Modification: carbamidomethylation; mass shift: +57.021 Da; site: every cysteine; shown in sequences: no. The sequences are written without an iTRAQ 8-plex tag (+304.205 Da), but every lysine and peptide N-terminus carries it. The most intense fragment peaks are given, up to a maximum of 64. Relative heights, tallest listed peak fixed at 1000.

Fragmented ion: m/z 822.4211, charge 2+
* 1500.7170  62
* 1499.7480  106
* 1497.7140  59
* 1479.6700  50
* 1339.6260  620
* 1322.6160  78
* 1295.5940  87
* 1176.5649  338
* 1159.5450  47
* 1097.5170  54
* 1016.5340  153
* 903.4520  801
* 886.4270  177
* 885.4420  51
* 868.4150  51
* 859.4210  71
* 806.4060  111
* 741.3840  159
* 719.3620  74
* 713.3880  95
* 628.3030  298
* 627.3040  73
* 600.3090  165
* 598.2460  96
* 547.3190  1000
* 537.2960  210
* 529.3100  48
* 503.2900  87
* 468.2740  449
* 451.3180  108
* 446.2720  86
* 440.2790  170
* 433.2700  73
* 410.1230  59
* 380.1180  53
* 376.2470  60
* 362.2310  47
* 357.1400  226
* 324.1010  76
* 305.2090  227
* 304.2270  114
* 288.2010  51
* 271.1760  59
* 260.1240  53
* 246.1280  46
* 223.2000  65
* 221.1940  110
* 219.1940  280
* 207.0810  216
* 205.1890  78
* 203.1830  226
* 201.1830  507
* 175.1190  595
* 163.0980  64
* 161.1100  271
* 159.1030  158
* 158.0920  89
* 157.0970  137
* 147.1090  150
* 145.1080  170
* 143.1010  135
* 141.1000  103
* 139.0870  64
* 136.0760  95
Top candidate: YCLPSGDTGTIR
Certainty: secure, 99%
Could also be: none close
Formula: C63[13C]7H114N19[15N]O23S
Calculated monoisotopic mass: 1642.8292 Da
Protein: Coatomer subunit alpha (PHATRDRAFT_21929, B7G4Z7)
Precursor neutral mass: 1642.828 Da
Interpreted peaks: 175.1190 [y1]; 288.2010 [y2]; 446.2720 [y4]; 547.3190 [y5]; 719.3620 [y7]; 806.4060 [y8]; 903.4520 [y9]; 1016.5340 [y10]; 1176.5649 [y11]; 468.2740 [b1]; 628.3030 [b2]; 741.3840 [b3]; 1097.5170 [b7]; 158.0920 [y1-NH3]; 271.1760 [y2-NH3]; 529.3100 [y5-H2O]; 885.4420 [y9-H2O]; 886.4270 [y9-NH3]; 1159.5450 [y11-NH3]; 440.2790 [a1]; 600.3090 [a2]; 713.3880 [a3]; 260.1240 [int TGT]; 357.1400 [int PSGD]; 136.0760 [imm. Y]; 305.2090 [whole tag]

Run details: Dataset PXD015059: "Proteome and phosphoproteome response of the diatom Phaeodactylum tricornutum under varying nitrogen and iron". Organism(s): Phaeodactylum tricornutum. Digest: trypsin. Note that the instrument was LTQ Orbitrap Velos.